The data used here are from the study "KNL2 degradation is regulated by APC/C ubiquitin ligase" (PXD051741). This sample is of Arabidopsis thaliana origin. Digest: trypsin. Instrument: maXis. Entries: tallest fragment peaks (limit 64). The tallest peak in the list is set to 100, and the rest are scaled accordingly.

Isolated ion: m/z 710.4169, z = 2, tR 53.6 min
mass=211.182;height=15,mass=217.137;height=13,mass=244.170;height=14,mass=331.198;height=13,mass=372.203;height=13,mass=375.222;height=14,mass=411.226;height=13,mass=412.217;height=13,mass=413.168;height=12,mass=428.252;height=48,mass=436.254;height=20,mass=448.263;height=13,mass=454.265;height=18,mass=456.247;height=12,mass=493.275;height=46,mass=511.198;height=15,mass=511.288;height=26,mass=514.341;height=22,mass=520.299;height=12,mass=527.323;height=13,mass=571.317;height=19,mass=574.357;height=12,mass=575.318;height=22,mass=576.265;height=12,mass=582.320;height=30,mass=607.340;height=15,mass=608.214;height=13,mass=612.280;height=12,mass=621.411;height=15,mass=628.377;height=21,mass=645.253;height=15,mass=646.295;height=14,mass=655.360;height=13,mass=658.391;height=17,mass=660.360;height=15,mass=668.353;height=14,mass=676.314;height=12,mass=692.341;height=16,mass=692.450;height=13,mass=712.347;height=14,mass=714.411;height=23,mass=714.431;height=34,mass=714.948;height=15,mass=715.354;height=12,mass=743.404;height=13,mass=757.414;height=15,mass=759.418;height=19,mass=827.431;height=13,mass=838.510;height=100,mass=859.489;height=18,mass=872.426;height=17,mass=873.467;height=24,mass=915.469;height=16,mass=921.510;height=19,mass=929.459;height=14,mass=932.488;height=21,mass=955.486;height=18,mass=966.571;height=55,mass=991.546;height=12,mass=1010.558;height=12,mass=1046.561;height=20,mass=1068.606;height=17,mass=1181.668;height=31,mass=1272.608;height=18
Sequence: [+26.0157]-VLNTGAPITVPVGR 40%
Peak annotations: a2 211.18, b4-H2O 436.25, b4 454.27, b5-H2O 493.28, b5 511.29, y5 527.32, b6 582.32, y6 628.38, y8 838.51, y10 966.57, y12 1181.67